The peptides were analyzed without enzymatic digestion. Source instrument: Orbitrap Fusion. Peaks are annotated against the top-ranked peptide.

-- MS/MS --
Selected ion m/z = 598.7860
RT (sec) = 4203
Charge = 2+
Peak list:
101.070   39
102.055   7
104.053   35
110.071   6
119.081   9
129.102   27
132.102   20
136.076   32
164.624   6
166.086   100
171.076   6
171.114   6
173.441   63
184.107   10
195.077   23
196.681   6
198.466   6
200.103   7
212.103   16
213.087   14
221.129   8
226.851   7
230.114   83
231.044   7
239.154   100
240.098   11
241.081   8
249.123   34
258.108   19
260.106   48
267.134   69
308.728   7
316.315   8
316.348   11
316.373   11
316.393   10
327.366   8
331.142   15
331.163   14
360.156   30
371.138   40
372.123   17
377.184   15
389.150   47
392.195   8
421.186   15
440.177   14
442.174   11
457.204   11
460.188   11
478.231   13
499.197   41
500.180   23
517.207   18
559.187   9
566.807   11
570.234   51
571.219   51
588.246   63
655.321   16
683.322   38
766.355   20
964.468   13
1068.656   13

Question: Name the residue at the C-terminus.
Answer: The residue is phenylalanine (F).

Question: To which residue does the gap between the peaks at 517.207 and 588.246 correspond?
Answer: A difference of 71.039 is observed; it matches alanine (A), residue mass 71.037.

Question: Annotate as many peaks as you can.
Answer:
166.086  y1
230.114  a2
267.134  y2
588.246  b5
571.219  b5-NH3
570.234  b5-H2O
260.106  int(MQ)
389.150  b3
499.197  b4-H2O
371.138  b3-H2O
101.070  a1
683.322  b6-H2O
104.053  imm M
249.123  y2-H2O
500.180  b4-NH3
258.108  b2
517.207  b4
372.123  b3-NH3
331.142  int(MQA)
377.184  y3-H2O
331.163  int(TQT)
478.231  y4-H2O
460.188  int(EMQA)
240.098  b2-H2O
241.081  b2-NH3
102.055  imm E
200.103  int(QA)

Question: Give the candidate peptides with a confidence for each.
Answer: QEMQALTQTF
Chance of being right: 0.99
Could also be: none